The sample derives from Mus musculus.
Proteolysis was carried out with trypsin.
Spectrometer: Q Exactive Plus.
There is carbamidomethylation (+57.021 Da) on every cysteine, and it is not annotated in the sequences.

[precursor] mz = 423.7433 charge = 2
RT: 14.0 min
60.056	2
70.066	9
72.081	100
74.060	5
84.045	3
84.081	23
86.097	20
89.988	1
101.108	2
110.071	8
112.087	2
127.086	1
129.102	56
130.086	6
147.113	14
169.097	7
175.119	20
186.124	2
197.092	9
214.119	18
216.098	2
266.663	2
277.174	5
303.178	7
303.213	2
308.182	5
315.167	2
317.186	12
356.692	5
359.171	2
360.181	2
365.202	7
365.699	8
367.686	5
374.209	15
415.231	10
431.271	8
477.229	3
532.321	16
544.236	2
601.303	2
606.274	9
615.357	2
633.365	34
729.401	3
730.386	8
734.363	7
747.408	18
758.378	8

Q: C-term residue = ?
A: Arginine, i.e. R.

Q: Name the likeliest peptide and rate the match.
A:
- VNTTQKR (confidence 0.99)

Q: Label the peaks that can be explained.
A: 72.081 [imm V], 74.060 [imm T], 84.045 [imm Q-NH3], 84.081 [imm K-NH3], 101.108 [imm K], 112.087 [imm R-NH3], 175.119 [y_1], 186.124 [a_2], 197.092 [b_2-NH3], 214.119 [b_2], 216.098 [int(NT)], 266.663 [y_4^2], 303.213 [y_2], 308.182 [y_5-H2O^2], 315.167 [b_3], 317.186 [y_5^2], 365.202 [y_6-H2O^2], 365.699 [y_6-NH3^2], 374.209 [y_6^2], 415.231 [p-NH3^2], 431.271 [y_3], 532.321 [y_4], 615.357 [y_5-H2O], 633.365 [y_5], 729.401 [y_6-H2O], 730.386 [y_6-NH3], 747.408 [y_6]

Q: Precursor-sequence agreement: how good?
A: Error +0.2 ppm vs. calculated m/z 423.7432.